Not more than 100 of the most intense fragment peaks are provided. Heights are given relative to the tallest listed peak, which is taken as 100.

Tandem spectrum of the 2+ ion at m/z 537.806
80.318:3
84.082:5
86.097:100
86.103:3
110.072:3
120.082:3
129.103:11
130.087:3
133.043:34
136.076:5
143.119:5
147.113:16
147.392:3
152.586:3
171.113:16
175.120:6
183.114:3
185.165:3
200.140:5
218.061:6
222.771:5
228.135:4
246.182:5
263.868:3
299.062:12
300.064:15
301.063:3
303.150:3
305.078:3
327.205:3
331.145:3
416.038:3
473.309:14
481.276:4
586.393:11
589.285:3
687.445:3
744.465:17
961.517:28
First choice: IGC[Carbamidomethyl]GTIGAVVK (confident)
Modified residues: carbamidomethylation on C3
Calculated mass: 1073.5903 Da
Bond coverage: 8 of 10
Protein: FAD dependent oxidoreductase domain-containing protein (SMACR_06593, A0A8S8ZTL9)
Position in protein: 107-117
Taxon: Sordaria macrospora
Residues whose order the peaks leave open: G7-V9
Annotation:
84.082	imm(K-17)
86.097	imm(L/I)
129.103	y1-18
130.087	y1-17
133.043	imm(C(cam))
143.119	a2
147.113	y1
171.113	b2
218.061	int(GC[Carbamidomethyl])
228.135	int(GAV)
246.182	y2
303.150	a3
327.205	int(GAVV)
331.145	b3
473.309	y5
586.393	y6
687.445	y7
744.465	y8
961.517	y10

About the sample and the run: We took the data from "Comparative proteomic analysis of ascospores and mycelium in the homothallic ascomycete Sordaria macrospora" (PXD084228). This sample is of Sordaria macrospora origin. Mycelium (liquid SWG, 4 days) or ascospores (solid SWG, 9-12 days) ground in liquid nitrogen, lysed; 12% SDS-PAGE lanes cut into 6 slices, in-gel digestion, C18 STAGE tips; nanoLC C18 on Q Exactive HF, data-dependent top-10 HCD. Digest: trypsin. MS2 spectra: HCD, acquired on Q Exactive HF.